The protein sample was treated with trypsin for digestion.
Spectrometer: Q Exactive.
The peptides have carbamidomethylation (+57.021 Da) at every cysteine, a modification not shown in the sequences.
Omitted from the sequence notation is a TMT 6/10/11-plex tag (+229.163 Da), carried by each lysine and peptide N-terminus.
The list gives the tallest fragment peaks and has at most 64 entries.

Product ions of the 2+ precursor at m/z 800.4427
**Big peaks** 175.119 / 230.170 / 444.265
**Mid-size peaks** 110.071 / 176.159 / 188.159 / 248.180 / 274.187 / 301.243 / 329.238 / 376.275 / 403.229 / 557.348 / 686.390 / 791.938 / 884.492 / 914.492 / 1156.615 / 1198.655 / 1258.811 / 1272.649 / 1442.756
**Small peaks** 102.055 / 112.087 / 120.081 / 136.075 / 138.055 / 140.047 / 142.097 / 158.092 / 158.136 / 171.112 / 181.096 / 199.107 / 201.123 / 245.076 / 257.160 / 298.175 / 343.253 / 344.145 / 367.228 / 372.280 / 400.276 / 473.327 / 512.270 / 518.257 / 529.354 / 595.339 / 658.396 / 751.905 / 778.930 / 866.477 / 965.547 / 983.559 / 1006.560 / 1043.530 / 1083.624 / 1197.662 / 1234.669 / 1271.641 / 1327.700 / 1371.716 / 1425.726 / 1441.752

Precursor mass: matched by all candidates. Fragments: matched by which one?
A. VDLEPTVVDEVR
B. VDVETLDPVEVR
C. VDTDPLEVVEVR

A
Number of matched b and y ions: 15 for A, 8 for B and 8 for C.

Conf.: confident, 99%
Assigned peaks: 175.119 [y1+], 274.187 [y2+], 403.229 [y3+], 518.257 [y4+], 914.492 [y8+], 1043.530 [y9+], 1156.615 [y10+], 1271.641 [y11+], 329.238 [b1+], 444.265 [b2+], 557.348 [b3+], 686.390 [b4+], 884.492 [b6+], 983.559 [b7+], 1197.662 [b9+], 158.092 [y1-NH3+], 257.160 [y2-NH3+], 866.477 [b6-H2O+], 965.547 [b7-H2O+], 301.243 [a1+], 529.354 [a3+], 658.396 [a4+], 171.112 [internal PT-CO], 181.096 [internal PT-H2O], 199.107 [internal PT], 201.123 [internal TV], 245.076 [internal DE], 298.175 [internal PTV], 344.145 [internal VDE], 512.270 [internal PTVVD], 102.055 [immonium E], 112.087 [immonium R-NH3], 230.170 [intact tag]